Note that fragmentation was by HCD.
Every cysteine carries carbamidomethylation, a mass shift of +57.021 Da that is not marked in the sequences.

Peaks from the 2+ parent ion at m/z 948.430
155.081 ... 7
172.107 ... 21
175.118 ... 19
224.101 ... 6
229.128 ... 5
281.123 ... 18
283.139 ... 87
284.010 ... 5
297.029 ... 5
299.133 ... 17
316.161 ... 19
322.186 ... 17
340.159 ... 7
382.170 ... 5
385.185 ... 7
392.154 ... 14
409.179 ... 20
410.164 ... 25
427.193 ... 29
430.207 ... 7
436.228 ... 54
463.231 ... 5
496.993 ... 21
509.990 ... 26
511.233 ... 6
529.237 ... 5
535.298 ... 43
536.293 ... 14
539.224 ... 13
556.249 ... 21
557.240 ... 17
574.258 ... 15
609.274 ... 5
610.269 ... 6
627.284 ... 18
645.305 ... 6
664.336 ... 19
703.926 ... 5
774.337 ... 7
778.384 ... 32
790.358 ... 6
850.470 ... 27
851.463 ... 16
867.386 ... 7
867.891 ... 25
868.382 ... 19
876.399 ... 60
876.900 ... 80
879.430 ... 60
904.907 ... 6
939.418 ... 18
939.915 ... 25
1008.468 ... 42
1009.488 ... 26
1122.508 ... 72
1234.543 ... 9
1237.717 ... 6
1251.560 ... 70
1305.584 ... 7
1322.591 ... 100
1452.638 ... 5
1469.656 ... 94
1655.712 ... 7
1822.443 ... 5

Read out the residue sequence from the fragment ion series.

The precursor at m/z 948.430, charge 2+, has a neutral mass of 1894.845 Da.

Stepping through the y ions from the C-terminus, beginning from water plus a proton (19.018):
y1 175.118: +156.100 = R
y2 322.186: +147.068 = F
y3 436.228: +114.042 = N
y4 535.298: +99.070 = V
y5 664.336: +129.038 = E
y6 778.384: +114.048 = N
y7 879.430: +101.046 = T
y8 1008.468: +129.038 = E
y9 1122.508: +114.040 = N
y10 1251.560: +129.052 = E
y11 1322.591: +71.031 = A
y12 1469.656: +147.065 = F
Subtracting the last y ion from MH+: 426.20 = an unassigned stretch

Reading the b ions from the N-terminus, with a proton (1.007) as the start:
b ion 299.133: +298.126 = an unassigned stretch
b ion 427.193: +128.060 = Q
b ion 574.258: +147.065 = F
b ion 645.305: +71.047 = A
b ion 774.337: +129.032 = E

So far the sequence reads <gap 298.126>QFAENETNEVNFR, with masses in place of the unread parts.

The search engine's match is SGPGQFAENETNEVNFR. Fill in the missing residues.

Gap 298.126 -> SGPG (298.128)
Calculated mass 1894.845 Da; observed 1894.845 Da.

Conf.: very strong
Peak labels:
155.081	internal-GP
175.118	y1
224.101	b3-H2O
281.123	b4-H2O
283.139	internal-PGQ
299.133	b4
322.186	y2
340.159	internal-GPGQ
409.179	b5-H2O
410.164	b5-NH3
427.193	b5
430.207	internal-PGQF
436.228	y3
535.298	y4
556.249	b6-H2O
557.240	b6-NH3
574.258	b6
627.284	b7-H2O
645.305	b7
664.336	y5
774.337	b8
778.384	y6
790.358	y13-H2O++
867.386	y15-H2O++
867.891	y15-NH3++
876.399	y15++
876.900	y15++ M+1
879.430	y7
904.907	y16++
939.418	precursor-H2O++
939.915	precursor-NH3++
1008.468	y8
1122.508	y9
1234.543	y10-NH3
1251.560	y10
1305.584	y11-NH3
1322.591	y11
1452.638	y12-NH3
1469.656	y12